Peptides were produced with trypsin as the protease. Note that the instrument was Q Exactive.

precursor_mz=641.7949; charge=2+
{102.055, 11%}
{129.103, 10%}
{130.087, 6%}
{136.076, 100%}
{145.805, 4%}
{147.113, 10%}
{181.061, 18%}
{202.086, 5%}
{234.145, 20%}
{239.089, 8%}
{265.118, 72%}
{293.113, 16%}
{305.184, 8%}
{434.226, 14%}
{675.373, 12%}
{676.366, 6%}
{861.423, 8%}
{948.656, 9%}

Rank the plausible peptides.
YEEGEAGIEASK, probability 99%

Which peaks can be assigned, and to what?
102.055 E immonium, 129.103 y1-H2O, 130.087 y1-NH3, 136.076 Y immonium, 147.113 y1, 234.145 y2, 265.118 a2, 293.113 b2, 305.184 y3, 434.226 y4, 675.373 y7, 861.423 y9

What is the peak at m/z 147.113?
m/z 147.113 is due to y1, that is, the last residue (K), charge 1+.

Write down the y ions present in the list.
y1, y2, y3, y4, y7 and y9.

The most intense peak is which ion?
m/z 136.076 is assigned as Y immonium, that is, the immonium ion of tyrosine.

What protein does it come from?
Glutamate mutase epsilon subunit (glmE, S6A3L8, Treponema pedis), residues 104 to 115.